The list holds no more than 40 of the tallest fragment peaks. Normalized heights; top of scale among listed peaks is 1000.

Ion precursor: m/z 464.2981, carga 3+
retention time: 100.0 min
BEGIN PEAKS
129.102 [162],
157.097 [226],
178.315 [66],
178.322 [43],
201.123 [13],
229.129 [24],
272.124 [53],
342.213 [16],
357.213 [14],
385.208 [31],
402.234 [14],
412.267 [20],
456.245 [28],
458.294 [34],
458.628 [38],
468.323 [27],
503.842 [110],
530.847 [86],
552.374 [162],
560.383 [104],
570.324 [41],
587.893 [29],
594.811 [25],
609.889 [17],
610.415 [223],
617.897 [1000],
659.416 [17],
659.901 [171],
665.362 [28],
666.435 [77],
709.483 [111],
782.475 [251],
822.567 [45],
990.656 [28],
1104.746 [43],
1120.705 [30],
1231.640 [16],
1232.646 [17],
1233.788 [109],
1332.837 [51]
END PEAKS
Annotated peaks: [(468.323, "y8^2"), (503.842, "y9^2"), (560.383, "y10^2"), (617.897, "y11^2"), (412.267, "y11^3"), (610.415, "z5"), (709.483, "z6"), (822.567, "z7"), (990.656, "z9"), (552.374, "z10^2"), (609.889, "z11^2"), (659.416, "z12^2"), (157.097, "b2"), (272.124, "b3"), (385.208, "b4"), (456.245, "b5"), (402.234, "c4"), (570.324, "c6"), (782.475, "c8"), (1120.705, "c11"), (1233.788, "c12"), (1104.746, "z10+H"), (129.102, "a2"), (357.213, "a4"), (458.294, "precursor-H2O^3"), (458.628, "precursor-H2O^3+i")]
Hits: {"GVDLAPLVKPLLR": 0.50, "GVDLAPIVKPLLR": 0.50}

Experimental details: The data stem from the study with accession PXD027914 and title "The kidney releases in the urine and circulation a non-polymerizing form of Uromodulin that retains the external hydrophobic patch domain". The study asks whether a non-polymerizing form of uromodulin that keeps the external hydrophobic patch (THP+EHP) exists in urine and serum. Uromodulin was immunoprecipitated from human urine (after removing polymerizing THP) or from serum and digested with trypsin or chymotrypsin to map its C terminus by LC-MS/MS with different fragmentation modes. The sample: organism: Homo sapiens; method: Orbitrap Fusion Lumos, trypsin digest, EThcD. Proteolysis was carried out with trypsin. Fragmentation method: EThcD.